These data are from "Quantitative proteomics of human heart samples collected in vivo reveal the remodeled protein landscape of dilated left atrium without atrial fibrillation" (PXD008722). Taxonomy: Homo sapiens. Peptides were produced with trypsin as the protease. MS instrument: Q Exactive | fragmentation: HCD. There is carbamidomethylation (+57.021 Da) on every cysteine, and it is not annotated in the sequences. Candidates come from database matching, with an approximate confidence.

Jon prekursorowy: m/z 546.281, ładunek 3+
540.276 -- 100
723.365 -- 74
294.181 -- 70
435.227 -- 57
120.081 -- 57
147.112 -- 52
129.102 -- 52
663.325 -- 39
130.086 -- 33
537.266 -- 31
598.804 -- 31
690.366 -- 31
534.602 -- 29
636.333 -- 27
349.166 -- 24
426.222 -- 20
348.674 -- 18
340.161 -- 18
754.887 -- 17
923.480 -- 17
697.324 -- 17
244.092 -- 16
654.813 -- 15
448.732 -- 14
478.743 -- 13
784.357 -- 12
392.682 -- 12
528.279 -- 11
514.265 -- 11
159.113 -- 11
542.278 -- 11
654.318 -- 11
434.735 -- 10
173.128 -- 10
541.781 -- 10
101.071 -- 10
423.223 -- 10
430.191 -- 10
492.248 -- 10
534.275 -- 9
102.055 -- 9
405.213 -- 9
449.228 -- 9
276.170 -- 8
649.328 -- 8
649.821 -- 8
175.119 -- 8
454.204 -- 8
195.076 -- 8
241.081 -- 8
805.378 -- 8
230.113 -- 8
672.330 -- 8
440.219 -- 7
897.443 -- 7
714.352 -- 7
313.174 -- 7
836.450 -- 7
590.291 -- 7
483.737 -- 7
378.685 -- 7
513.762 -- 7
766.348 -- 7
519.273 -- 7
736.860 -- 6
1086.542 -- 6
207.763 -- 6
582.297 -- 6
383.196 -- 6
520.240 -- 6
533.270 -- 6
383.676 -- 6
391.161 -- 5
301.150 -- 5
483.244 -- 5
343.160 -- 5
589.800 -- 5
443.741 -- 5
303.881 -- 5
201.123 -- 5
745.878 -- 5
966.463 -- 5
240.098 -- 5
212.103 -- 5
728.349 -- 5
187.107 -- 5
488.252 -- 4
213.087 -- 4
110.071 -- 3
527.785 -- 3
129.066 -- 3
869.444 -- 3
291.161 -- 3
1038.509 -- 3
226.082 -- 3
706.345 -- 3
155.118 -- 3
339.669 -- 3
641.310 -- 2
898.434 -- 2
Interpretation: QEGRKDSLSVNEFK
Conf.: 0.99
Modified residues: none | Molecular formula: C69H113N21O25 | Bond coverage: 11 of 13 | Protein's organism: Homo sapiens | Order not fixed by the main ion series: G3-K5
Fragment ions:
a1: 101.071
Imm-E: 102.055
Imm-F: 120.081
y1-H2O: 129.102
y1-NH3: 130.086
y1: 147.112
int SV-CO: 159.113
int SL-CO: 173.128
int SV: 187.107
int SL: 201.123
int NE-H2O: 226.082
a2: 230.113
b2-H2O: 240.098
b2-NH3: 241.081
int NE: 244.092
y2-H2O: 276.170
b5-H2O^2: 291.161
y2: 294.181
int SVN: 301.150
int VNE: 343.160
b6-H2O^2: 348.674
b6-NH3^2: 349.166
int NEF: 391.161
b7-NH3^2: 392.682
y3-H2O: 405.213
y3: 423.223
int SVNE: 430.191
b8-H2O^2: 448.732
b8-NH3^2: 449.228
b4-NH3: 454.204
b9-H2O^2: 492.248
y4-NH3: 520.240
y4: 537.266
prec-H2O^3: 540.276
b10-H2O^2: 541.781
b10-NH3^2: 542.278
b5-NH3: 582.297
b11-H2O^2: 598.804
y5: 636.333
b12-H2O^2: 663.325
b12^2: 672.330
y12^2: 690.366
b6-NH3: 697.324
y6-NH3: 706.345
b6: 714.352
y6: 723.365
b13-H2O^2: 736.860
y13^2: 754.887
b7-NH3: 784.357
y7: 836.450
b8-NH3: 897.443
y8: 923.480
y9: 1038.509